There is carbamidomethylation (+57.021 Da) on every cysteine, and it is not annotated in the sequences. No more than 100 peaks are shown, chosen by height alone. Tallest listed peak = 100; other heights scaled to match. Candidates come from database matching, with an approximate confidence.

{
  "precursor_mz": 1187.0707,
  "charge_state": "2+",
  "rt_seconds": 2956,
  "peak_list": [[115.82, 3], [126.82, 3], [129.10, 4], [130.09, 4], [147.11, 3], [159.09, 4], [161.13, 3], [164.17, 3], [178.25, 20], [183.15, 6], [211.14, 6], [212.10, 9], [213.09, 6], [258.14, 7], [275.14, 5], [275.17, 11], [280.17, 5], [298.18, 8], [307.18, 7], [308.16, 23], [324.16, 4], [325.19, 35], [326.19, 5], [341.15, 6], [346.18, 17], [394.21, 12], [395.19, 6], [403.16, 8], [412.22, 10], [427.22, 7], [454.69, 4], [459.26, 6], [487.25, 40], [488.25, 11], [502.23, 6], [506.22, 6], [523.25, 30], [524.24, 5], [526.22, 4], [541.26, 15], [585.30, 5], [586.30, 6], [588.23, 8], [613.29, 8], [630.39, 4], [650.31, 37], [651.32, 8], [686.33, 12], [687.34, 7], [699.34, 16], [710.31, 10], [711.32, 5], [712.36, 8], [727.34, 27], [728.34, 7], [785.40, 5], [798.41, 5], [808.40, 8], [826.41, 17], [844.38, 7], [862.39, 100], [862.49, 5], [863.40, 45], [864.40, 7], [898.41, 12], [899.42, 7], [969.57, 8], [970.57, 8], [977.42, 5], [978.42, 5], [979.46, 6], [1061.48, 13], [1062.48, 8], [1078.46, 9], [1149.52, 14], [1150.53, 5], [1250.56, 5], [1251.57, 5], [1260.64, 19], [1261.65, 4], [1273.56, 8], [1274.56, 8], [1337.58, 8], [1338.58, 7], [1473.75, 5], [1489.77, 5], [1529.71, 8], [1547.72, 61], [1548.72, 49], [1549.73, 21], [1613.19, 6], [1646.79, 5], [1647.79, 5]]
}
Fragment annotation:
- y1, 147.11
- y2, 275.17
- y4, 487.25
- y5, 650.31
- y7, 862.39
- y8, 977.42
- y9, 1078.46
- y11, 1250.56
- y12, 1337.58
- y14, 1547.72
- y15, 1646.79
- b2, 212.10
- b3, 325.19
- b4, 412.22
- b5, 541.26
- b6, 727.34
- b7, 826.41
- y1-H2O, 129.10
- y1-NH3, 130.09
- y2-NH3, 258.14
- y7-H2O, 844.38
- y14-H2O, 1529.71
- b3-H2O, 307.18
- b3-NH3, 308.16
- b4-H2O, 394.21
- b4-NH3, 395.19
- b5-H2O, 523.25
- b6-NH3, 710.31
- b7-H2O, 808.40
- a6, 699.34
- a7, 798.41
- int(PI-CO), 183.15
- int(PI), 211.14
- int(DP), 213.09
- int(PIS-H2O), 280.17
- int(PIS), 298.18
- int(PDQ), 341.15
- int(SEW), 403.16
- int(PISE), 427.22
- int(SEWV), 502.23
- int(PDYPD), 588.23
- int(PISEW), 613.29
- int(PISEWV), 712.36
- W immonium, 159.09
- b3 13C, 326.19
- y4 13C, 488.25
- y5 13C, 651.32
- b6-NH3 13C, 711.32
- b6 13C, 728.34
- y7 13C, 863.40
- y7 13C2, 864.40
- y8 13C, 978.42
- y11 13C, 1251.57
- y12 13C, 1338.58
- y14 13C, 1548.72
- y14 13C2, 1549.73
- y15 13C, 1647.79
Best match: NPISEWVPISTATDPDYPDQK
Match probability: 90%
Explained intensity: 75%
Bond coverage: 15 of 20
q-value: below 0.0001
Observed mass: 2372.127 Da

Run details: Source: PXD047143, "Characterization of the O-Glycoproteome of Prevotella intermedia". The sample derives from Prevotella intermedia ATCC 25611 = DSM 20706. Conditions of this sample: strain: ATCC 25611. Peptides were generated by digestion with trypsin. Instrument used: Orbitrap Fusion Lumos.